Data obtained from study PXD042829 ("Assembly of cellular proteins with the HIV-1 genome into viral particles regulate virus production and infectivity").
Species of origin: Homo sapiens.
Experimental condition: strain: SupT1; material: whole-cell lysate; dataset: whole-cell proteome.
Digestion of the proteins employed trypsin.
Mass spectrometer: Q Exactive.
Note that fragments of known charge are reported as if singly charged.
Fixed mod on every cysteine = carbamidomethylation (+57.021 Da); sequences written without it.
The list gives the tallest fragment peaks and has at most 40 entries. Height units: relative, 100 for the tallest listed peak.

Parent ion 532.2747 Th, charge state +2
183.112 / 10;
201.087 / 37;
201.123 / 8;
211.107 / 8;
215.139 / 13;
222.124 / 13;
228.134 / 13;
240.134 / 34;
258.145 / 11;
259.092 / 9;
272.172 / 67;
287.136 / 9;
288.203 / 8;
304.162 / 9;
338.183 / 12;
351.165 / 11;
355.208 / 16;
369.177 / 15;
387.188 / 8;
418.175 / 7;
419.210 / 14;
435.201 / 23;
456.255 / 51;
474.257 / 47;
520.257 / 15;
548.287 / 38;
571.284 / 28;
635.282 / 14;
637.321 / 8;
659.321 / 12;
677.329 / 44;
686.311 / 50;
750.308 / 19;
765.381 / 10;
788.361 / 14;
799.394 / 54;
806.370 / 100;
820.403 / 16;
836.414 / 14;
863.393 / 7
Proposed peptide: VQAGAYPTEK
Posterior probability: 90%
Competing matches: none
Modifications: none
Chemical formula: C47H74N12O16
Monoisotopic mass: 1062.5346 Da
Matched intensity: 14%
Bonds covered: 4 of 9
Protein: Neuroguidin (NGDN, Q8NEJ9)
Organism: Homo sapiens
Neutral mass: 1062.535 Da
Assigned peaks: y4 (474.257), y5 +Y (637.321), y7 +GA (765.381), y8 +A (836.414), b2 +VQ (228.134), y2-H2O (258.145), b2-NH3 (211.107), b4-H2O (338.183)